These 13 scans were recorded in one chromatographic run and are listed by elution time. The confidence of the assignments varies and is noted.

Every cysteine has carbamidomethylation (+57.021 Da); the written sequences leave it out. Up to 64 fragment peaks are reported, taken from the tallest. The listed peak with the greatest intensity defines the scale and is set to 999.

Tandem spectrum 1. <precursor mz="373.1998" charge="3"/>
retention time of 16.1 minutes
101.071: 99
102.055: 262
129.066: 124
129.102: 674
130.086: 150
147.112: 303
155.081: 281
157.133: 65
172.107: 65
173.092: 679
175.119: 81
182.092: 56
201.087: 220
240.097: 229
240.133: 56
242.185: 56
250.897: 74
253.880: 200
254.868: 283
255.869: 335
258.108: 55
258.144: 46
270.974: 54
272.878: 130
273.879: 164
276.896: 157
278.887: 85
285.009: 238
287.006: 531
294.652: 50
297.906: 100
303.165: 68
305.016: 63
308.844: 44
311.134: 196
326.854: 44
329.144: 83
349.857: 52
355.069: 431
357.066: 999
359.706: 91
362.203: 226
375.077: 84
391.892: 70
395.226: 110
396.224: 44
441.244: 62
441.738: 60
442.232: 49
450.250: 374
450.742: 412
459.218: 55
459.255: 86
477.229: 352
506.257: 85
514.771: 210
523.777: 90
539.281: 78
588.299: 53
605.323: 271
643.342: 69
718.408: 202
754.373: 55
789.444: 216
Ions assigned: none made
Sequences that fit: unidentified
Observed mass: 1116.578 Da

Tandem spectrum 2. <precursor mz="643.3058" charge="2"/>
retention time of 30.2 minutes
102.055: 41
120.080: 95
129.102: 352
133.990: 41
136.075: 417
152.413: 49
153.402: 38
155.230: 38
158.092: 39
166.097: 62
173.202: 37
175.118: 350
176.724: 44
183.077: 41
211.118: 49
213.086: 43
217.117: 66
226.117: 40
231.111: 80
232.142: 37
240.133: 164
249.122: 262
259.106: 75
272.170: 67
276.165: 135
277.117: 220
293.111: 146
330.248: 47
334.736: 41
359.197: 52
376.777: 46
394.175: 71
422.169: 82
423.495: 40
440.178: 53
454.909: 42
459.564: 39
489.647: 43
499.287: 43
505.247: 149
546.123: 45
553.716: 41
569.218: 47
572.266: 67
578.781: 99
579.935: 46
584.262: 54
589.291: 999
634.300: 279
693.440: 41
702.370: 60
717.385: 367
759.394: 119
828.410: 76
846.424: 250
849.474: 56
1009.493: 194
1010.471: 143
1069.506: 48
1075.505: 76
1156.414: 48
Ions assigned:
589.291	y5
136.075	imm Y
717.385	y6
175.118	y1
634.300	precursor-H2O++
249.122	a2
846.424	y7
277.117	b2
1009.493	y8
505.247	y8++
293.111	internal YE
578.781	y9++
120.080	imm F
422.169	b3-H2O
828.410	y7-H2O
259.106	b2-H2O
572.266	y5-NH3
440.178	b3
359.197	y6++
569.218	b4
102.055	a1
158.092	y1-NH3
Sequences that fit:
* EFYEKP[Oxidation]TAER (70%)
Observed mass: 1284.597 Da

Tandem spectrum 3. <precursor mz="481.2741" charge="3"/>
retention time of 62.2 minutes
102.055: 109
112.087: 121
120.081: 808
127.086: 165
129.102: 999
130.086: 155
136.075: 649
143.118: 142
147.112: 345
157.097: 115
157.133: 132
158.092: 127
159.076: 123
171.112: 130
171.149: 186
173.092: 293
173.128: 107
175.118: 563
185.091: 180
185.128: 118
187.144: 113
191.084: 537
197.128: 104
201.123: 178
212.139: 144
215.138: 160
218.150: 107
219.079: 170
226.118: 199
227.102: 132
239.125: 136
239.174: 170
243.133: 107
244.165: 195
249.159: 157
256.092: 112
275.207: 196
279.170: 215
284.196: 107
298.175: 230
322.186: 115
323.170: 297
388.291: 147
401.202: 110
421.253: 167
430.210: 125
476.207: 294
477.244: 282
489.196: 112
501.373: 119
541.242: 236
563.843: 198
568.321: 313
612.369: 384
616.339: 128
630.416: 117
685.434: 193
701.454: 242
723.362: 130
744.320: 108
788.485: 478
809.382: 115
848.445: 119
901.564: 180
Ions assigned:
129.102	y1-H2O
191.084	a2
788.485	y7
612.369	y11++
147.112	y1
323.170	internal PPQ
477.244	b5-CH4SO
701.454	y6
541.242	b5
563.843	y10++
275.207	y2
901.564	y8
219.079	b2
130.086	y1-NH3
388.291	y3
630.416	y5
401.202	internal SAE[Methyl]V
Sequences that fit:
* M[Oxidation]APPQISAE[Methyl]VLKK (55%)
Observed mass: 1440.800 Da

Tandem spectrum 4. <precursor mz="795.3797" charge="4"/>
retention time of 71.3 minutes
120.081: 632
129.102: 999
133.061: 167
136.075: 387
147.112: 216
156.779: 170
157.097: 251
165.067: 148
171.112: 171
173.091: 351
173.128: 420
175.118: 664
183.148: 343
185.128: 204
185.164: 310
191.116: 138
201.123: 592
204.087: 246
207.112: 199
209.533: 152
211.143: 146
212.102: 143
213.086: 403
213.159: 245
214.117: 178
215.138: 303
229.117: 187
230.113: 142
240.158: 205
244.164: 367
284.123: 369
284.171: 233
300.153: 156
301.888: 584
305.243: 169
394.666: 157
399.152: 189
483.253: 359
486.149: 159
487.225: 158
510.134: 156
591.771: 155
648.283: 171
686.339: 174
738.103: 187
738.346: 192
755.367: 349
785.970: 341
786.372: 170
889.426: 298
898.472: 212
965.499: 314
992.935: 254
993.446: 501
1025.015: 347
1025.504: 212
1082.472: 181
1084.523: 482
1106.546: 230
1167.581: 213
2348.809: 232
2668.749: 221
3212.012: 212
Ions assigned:
129.102	y1-H2O
201.123	a2
136.075	imm Y
284.123	internal PDA
483.253	y8++
755.367	y6
1025.015	y18++
965.499	y8
889.426	y23+++
284.171	y2
1106.546	y19++
147.112	y1
738.346	y6-NH3
399.152	internal DPDA
229.117	b2
738.103	y26++++
300.153	internal IGE
Sequences that fit:
* IDPDAPNDQYPIGERETVSDPLEDQVHK with an M+1 precursor (90%)
Modified residues: none
Observed mass: 3177.490 Da (M+1 peak)

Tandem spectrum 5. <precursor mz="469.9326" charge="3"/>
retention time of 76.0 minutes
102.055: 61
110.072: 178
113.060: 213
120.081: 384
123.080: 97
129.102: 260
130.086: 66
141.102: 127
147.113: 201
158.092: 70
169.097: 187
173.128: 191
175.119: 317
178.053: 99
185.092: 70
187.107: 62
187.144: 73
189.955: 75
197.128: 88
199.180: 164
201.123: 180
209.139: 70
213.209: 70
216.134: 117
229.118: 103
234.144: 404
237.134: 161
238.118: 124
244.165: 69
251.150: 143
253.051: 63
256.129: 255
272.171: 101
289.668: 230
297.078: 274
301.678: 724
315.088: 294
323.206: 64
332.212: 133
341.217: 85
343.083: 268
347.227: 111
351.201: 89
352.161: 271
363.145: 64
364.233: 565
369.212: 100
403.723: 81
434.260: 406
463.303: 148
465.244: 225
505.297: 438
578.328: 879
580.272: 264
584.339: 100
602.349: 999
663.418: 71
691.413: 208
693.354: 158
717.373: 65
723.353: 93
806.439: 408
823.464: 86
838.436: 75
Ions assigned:
602.349	y6
578.328	b5
301.678	y6++
364.233	b3
505.297	y5
806.439	b7
434.260	y4
234.144	y2
352.161	internal HVD
129.102	y1-H2O
256.129	internal PAS
289.668	b5++
465.244	internal IHVD
691.413	b6
147.113	y1
173.128	internal SI-CO
169.097	internal PA
201.123	internal SI
110.072	imm H
199.180	a2
237.134	internal HV
463.303	b4
251.150	internal IH
141.102	internal PA-CO
238.118	internal PAS-H2O
216.134	y2-H2O
347.227	y3
229.118	internal DI
584.339	y6-H2O
369.212	internal PASI
403.723	b7++
663.418	a6
209.139	internal HV-CO
130.086	y1-NH3
717.373	y7
Sequences that fit:
* IIHVDIDPASISK (75%)
Observed mass: 1406.776 Da

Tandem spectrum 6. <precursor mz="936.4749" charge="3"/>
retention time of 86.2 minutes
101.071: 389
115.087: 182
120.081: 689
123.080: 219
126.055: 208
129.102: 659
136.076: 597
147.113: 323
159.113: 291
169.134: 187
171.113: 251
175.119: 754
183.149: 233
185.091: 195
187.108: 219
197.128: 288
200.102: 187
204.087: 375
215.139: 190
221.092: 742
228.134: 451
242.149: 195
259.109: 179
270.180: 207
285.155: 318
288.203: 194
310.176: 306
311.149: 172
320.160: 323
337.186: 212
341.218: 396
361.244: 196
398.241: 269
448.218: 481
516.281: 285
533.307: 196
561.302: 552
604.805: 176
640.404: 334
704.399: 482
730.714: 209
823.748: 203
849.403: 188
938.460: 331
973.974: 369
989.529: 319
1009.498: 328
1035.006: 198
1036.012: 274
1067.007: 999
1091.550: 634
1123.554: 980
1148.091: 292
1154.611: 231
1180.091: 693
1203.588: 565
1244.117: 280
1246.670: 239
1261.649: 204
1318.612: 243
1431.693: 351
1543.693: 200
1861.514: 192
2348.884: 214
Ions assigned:
1067.007	y19++
1123.554	y20++
221.092	b2
1180.091	y21++
129.102	y1-H2O
1091.550	y20-CH4SO++
136.076	imm Y
561.302	b5
704.399	y6
448.218	b4
228.134	internal VQ
341.218	internal VQL
101.071	imm Q
973.974	y17++
1431.693	b13
640.404	y6-CH4SO
938.460	y16++
1009.498	y18++
147.113	y1
320.160	b3
989.529	y9
285.155	internal GVQ
1148.091	y21-CH4SO++
197.128	internal VP
1244.117	y22++
398.241	internal GVQL
1246.670	y11
1543.693	b14-NH3
1035.006	y19-CH4SO++
361.244	y3
533.307	a5
242.149	internal QL
215.139	internal IT
169.134	internal VP-CO
Sequences that fit:
* YGVQLIDAAYEAHEEKGEVPVM[Oxidation]ITK with an M+1 precursor (95%)
Modified residues: oxidation on M22
Observed mass: 2806.403 Da (M+1 peak)

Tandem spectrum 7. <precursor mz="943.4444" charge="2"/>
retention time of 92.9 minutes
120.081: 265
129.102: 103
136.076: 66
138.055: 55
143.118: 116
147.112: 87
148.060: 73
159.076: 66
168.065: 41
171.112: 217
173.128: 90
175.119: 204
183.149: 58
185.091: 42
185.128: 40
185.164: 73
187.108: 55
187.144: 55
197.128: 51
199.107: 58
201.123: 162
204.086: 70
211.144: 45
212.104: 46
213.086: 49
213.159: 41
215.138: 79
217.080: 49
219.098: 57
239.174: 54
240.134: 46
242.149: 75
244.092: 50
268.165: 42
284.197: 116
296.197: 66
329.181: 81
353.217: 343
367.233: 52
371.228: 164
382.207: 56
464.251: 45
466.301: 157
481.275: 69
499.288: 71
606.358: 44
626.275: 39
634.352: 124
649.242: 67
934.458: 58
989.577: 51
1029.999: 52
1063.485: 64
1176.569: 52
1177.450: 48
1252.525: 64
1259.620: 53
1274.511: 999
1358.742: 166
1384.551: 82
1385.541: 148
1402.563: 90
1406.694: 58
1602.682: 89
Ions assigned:
1274.511	y12
353.217	b4-H2O
120.081	imm F
171.112	b2
371.228	b4
201.123	internal IS
466.301	b5-H2O
1385.541	y13-NH3
284.197	b3
143.118	a2
173.128	internal IS-CO
1402.563	y13
1602.682	y15
1384.551	y13-H2O
329.181	internal SLQ
242.149	internal LQ
185.164	internal VI-CO
148.060	y1
159.076	internal SA
1406.694	b13
219.098	y2
1259.620	b12
1177.450	y11
213.159	internal VI
Sequences that fit:
* AVISLQPGQDLDFSSSAE and a sodium ion in place of a proton (+21.982 Da), position not fixed by the fragments (90%)
Observed mass: 1884.874 Da

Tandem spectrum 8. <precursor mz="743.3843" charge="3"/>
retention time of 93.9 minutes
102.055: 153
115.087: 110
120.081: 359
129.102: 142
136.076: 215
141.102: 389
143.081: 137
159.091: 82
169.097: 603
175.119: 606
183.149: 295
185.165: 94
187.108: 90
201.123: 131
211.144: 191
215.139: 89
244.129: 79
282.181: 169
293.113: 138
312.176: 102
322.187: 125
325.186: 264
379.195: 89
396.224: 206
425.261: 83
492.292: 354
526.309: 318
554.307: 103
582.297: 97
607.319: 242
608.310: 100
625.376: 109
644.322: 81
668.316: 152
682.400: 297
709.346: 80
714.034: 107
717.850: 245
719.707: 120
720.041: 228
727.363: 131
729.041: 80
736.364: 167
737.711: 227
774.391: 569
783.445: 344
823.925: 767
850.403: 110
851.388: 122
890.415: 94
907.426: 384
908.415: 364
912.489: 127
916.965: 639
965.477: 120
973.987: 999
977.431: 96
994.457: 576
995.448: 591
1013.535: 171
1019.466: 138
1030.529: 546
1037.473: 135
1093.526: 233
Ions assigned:
973.987	y17++
823.925	y15++
916.965	y16++
175.119	y1
169.097	b2
774.391	y14++
1030.529	y18++
141.102	a2
783.445	y7
526.309	y4
682.400	y6
183.149	internal PL-CO
325.186	internal PLN
717.850	y13++
720.041	y19+++ isotope
737.711	precursor-NH3+++
396.224	b4
211.144	internal PL
1013.535	y9
282.181	b3
102.055	imm E
668.316	y12++
201.123	internal VT
912.489	y8
965.477	y17-NH3++
719.707	y19+++
625.376	y5
554.307	a5
312.176	y2
582.297	b5
215.139	internal TL
379.195	b4-NH3
425.261	y3
159.091	imm W
Sequences that fit:
* APLNWVLVNGETETGVTLHR with a sodium ion in place of a proton (+21.982 Da); the site is not settled (90%)
Observed mass: 2227.131 Da

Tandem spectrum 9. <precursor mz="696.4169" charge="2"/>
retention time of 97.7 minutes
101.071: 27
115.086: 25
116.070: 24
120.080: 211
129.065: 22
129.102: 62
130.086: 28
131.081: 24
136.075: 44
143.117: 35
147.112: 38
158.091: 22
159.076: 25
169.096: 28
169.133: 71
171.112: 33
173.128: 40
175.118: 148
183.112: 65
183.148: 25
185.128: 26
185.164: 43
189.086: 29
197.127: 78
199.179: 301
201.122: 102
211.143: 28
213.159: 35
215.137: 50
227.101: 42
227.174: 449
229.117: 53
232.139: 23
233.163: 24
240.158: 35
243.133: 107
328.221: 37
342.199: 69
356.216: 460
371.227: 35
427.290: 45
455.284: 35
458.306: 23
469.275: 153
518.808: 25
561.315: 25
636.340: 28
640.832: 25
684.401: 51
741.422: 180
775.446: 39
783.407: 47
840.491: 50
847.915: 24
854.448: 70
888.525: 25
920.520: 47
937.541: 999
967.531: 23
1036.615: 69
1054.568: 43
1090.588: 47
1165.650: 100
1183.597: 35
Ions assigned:
937.541	y9
356.216	b3
227.174	b2
199.179	a2
741.422	y7
469.275	y9++
175.118	y1
243.133	internal LE
201.122	internal EV-CO
1165.650	y11
197.127	internal VP
169.133	internal VP-CO
342.199	internal LEV
1036.615	y10
229.117	internal EV
684.401	y6
840.491	y8
215.137	internal LE-CO
920.520	y9-NH3
427.290	a4
185.164	internal LV-CO
328.221	a3
213.159	internal LV
455.284	b4
518.808	y10++
232.139	y2
158.091	y1-NH3
Sequences that fit:
* ILEVPVGPE[Methyl]LVGR (50%)
Observed mass: 1390.819 Da

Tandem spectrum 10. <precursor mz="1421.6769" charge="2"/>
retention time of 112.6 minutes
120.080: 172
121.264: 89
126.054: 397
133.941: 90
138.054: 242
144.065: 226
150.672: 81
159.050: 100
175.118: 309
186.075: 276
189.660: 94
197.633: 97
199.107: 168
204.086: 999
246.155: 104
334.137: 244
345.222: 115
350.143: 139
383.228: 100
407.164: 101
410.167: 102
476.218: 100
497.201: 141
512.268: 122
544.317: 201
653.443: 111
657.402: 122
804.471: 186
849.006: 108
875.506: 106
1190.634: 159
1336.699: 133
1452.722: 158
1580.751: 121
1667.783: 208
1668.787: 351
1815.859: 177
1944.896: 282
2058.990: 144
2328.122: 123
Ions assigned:
1668.787	y15 isotope
175.118	y1
334.137	b3-H2O
1667.783	y15
544.317	y5
804.471	y7
120.080	imm F
497.201	b4-H2O
1336.699	y12
657.402	y6
512.268	internal PTALE
1580.751	y14
345.222	y3
875.506	y8
246.155	y2
383.228	internal PTAL
Sequences that fit:
* YTSYPTALEFSEDFGEQAFLQAVAR with an M+2 precursor (85%)
Modified residues: none
Observed mass: 2841.339 Da (M+2 peak)

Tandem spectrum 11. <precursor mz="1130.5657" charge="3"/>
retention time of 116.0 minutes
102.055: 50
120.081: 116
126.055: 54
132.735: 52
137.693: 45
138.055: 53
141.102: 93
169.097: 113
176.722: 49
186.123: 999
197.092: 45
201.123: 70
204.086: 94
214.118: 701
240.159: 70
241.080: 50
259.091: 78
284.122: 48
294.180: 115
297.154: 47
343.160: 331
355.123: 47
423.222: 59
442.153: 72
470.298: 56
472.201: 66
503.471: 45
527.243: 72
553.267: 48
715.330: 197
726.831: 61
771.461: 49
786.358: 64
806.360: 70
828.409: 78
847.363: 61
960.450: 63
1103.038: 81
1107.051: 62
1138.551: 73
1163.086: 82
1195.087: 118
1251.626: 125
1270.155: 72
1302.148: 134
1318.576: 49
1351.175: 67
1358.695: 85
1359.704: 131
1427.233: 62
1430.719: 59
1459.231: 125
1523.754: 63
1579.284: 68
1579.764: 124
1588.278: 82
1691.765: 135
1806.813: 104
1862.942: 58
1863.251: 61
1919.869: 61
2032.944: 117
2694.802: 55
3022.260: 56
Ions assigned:
186.123	a2
214.118	b2
343.160	b3
715.330	y5
1691.765	y14
1302.148	y23++
1251.626	y22++
1459.231	y27++
1579.764	y29-NH3++
1195.087	y21++
2032.944	y17
120.081	imm F
294.180	y2
1806.813	y15
1358.695	y24++
1163.086	y21-CH4SO++
1588.278	y29++
1103.038	y19++
259.091	internal EE
828.409	y6
1138.551	y20++
1270.155	y23-CH4SO++
201.123	internal SL
1579.284	y29-H2O++
472.201	b4
786.358	b8
1523.754	y28++
960.450	y16++
1427.233	y27-CH4SO++
1919.869	y16
423.222	y3
1430.719	y26++
102.055	imm E
241.080	internal EE-H2O
1318.576	y10
197.092	b2-NH3
Sequences that fit:
* NVEEGGSLTIIATALIDTGSKM[Oxidation]DEVIYEEFK with an M+1 precursor (99%)
Modified residues: oxidation on M22
Observed mass: 3388.675 Da (M+1 peak)

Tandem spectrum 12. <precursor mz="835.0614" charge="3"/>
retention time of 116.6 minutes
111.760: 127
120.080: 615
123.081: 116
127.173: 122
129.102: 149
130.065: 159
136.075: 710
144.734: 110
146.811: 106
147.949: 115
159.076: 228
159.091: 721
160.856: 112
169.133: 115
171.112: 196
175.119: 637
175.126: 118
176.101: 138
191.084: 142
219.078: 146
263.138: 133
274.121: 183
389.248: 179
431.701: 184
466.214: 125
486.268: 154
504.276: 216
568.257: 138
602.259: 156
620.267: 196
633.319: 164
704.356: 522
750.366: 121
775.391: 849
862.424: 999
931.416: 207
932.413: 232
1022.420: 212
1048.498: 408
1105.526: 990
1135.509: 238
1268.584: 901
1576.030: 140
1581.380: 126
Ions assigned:
862.424	y8
1105.526	y10
1268.584	y11
775.391	y7
159.091	imm W
136.075	imm Y
175.119	y1
704.356	y6
1048.498	y9
1135.509	b10
159.076	internal AS
504.276	y4
1022.420	b9
620.267	b6
274.121	internal CL
389.248	y3
633.319	y5
602.259	b6-H2O
486.268	y4-H2O
219.078	b2
191.084	a2
263.138	internal VY
Sequences that fit:
* M[Oxidation]ASNSLLECLVYGWSAAEDITR with an M+1 precursor (99%)
Modified residues: oxidation on M1
Observed mass: 2502.162 Da (M+1 peak)

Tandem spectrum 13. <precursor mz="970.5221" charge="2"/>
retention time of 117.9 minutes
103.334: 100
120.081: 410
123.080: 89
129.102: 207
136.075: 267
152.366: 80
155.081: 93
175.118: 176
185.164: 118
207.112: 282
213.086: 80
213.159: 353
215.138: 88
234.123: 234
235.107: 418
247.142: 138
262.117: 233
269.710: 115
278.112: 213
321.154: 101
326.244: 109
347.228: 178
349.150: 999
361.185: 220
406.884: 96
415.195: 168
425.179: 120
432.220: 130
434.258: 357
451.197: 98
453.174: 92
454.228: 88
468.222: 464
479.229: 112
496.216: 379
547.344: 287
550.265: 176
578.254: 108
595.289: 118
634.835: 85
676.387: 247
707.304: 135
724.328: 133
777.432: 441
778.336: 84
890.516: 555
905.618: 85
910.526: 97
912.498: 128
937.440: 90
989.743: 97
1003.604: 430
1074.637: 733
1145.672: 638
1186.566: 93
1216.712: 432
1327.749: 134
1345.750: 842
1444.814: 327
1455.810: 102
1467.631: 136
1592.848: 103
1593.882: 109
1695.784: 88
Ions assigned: none made
Sequences that fit: not identified
Observed mass: 1939.030 Da

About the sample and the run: Protease used: trypsin. Instrument | Q Exactive HF.